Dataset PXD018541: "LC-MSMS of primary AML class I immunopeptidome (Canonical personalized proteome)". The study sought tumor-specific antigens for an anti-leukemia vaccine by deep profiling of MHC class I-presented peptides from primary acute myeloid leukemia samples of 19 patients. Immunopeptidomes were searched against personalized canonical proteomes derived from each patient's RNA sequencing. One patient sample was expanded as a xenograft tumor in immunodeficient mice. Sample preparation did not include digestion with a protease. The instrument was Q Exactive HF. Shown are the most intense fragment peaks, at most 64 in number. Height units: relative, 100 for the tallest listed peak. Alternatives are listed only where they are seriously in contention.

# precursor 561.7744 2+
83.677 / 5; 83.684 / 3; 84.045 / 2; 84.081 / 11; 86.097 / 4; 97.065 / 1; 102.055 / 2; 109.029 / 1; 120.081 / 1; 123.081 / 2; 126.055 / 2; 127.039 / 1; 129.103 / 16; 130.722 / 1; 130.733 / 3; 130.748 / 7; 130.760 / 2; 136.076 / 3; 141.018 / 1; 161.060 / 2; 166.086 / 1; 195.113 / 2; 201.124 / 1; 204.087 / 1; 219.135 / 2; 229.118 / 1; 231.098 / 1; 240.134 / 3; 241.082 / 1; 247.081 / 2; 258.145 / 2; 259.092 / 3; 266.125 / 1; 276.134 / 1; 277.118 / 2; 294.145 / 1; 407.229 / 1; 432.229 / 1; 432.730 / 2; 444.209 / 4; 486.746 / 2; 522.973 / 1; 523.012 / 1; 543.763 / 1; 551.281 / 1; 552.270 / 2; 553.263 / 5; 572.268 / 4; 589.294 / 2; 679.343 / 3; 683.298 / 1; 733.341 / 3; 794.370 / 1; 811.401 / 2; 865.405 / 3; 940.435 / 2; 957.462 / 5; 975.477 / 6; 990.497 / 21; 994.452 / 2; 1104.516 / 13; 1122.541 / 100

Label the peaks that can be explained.
| m/z | ion |
|---|---|
| 84.045 | imm. E-H2O |
| 84.081 | imm. K-NH3 |
| 102.055 | imm. E |
| 120.081 | imm. F |
| 166.086 | y1 |
| 240.134 | b2-H2O |
| 258.145 | b2 |
| 276.134 | y2-H2O |
| 277.118 | y2-NH3 |
| 294.145 | y2 |
| 444.209 | b4 |
| 551.281 | y4 |
| 553.263 | prec-NH3++ |
| 572.268 | b5 |
| 679.343 | y5 |
| 794.370 | y6 |
| 811.401 | b7-H2O |
| 865.405 | y7 |
| 940.435 | b8-NH3 |
| 957.462 | b8 |
| 994.452 | y8 |
| 1122.541 | prec |

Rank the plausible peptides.
KEADQKEQF
Conf.: 0.99

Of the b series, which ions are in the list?
b2, b4, b5 and b8.